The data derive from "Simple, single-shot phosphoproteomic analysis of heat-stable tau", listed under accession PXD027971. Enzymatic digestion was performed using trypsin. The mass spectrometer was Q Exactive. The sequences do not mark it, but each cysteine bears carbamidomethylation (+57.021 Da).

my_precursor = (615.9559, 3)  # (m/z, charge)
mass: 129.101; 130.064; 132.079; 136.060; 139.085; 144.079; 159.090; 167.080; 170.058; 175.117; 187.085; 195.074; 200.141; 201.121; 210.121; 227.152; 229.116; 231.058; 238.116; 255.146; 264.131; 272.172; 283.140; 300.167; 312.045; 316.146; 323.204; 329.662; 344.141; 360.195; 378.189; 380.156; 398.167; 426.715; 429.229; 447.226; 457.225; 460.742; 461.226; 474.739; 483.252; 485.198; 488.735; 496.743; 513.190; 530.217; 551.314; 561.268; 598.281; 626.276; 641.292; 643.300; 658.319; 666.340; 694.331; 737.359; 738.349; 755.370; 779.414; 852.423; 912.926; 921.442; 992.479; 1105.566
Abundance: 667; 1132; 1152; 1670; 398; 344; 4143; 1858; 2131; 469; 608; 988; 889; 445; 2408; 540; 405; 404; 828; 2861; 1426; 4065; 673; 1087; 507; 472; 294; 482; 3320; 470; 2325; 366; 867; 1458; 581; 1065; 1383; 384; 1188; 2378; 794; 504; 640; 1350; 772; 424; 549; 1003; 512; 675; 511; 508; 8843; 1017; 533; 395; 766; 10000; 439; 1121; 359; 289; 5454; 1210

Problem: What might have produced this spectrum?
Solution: WLDDLLAS(+79.97)PPPNSGGAR (0.99)

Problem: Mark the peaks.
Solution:
755.370 → y8
658.319 → y7
992.479 → y11-H3PO4
159.090 → imm(W)
272.172 → a2
344.141 → int(LDD)
378.189 → y8²⁺
426.715 → y9²⁺
457.225 → int(LDDL)
496.743 → y11-H3PO4²⁺
1105.566 → y12-H3PO4
461.226 → y10-H3PO4²⁺
852.423 → y9
300.167 → b2
447.226 → y5
561.268 → y6
738.349 → y8-NH3
641.292 → y7-NH3
643.300 → b5
329.662 → y7²⁺
360.195 → y4
175.117 → y1
201.121 → int(LD-CO)
530.217 → b4
229.116 → int(LD)
231.058 → int(DD)
737.359 → y8-H2O
921.442 → y10-H3PO4

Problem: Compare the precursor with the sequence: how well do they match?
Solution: The calculated m/z equals 615.9559; accordingly, the error equals 0.0 ppm.

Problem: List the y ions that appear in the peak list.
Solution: y1, y4, y5, y6, y7, y8 and y9.